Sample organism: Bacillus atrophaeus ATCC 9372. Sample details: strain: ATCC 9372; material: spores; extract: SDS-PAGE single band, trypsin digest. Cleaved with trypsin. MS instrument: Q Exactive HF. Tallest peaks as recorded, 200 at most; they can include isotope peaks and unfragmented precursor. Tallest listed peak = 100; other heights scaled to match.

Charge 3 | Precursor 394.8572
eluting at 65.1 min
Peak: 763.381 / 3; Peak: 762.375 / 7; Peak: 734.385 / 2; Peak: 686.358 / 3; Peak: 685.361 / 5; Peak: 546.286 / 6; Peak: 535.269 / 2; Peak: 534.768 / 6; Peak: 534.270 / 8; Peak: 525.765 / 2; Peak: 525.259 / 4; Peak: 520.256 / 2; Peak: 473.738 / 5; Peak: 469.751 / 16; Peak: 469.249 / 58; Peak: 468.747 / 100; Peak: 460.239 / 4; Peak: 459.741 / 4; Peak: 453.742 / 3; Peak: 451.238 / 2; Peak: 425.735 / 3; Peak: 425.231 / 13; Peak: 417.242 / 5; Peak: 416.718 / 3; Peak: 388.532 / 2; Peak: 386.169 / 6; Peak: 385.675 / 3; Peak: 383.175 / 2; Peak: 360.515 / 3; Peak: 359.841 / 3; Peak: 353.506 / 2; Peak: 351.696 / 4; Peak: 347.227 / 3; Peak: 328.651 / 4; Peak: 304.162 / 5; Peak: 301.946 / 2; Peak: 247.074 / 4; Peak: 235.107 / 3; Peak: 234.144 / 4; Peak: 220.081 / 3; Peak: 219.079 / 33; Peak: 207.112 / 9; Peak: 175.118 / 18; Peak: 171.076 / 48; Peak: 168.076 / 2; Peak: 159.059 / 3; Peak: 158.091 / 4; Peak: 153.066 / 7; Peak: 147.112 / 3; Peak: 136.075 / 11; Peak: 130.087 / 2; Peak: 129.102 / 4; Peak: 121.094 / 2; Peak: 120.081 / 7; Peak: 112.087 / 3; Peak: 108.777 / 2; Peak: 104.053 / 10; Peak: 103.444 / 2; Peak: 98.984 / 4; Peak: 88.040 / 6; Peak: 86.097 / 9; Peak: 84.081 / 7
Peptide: DMSFRELER (high)
Modified residues: none; Molecular formula: C49H79N15O17S; Mass error: -0.1 ppm; Share of listed intensity explained: 70%; Bond coverage: 8 of 8; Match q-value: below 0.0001; Measured neutral mass: 1181.550 Da; Stretches of unproven order: none
Interpreted peaks:
  468.747 y_7²⁺
  469.249 y_7²⁺ isotope
  219.079 a_2
  175.118 y_1
  469.751 y_7²⁺ 2nd isotope
  425.231 y_6²⁺
  104.053 imm(M)
  86.097 imm(L/I)
  207.112 internal SF-CO
  534.270 y_8²⁺
  120.081 imm(F)
  534.768 y_8²⁺ isotope
  88.040 a_1
  546.286 y_4
  685.361 y_5-NH3
  417.242 y_3
  304.162 y_2
  460.239 y_7-NH3²⁺
  525.259 y_8-H2O²⁺
  351.696 y_5²⁺
  459.741 y_7-H2O²⁺
  247.074 b_2
  158.091 y_1-NH3
  425.735 y_6²⁺ isotope
  112.087 imm(R-NH3)
  235.107 internal SF
  416.718 y_6-NH3²⁺
  220.081 a_2 isotope
  535.269 y_8²⁺ 2nd isotope
  525.765 y_8-H2O²⁺ isotope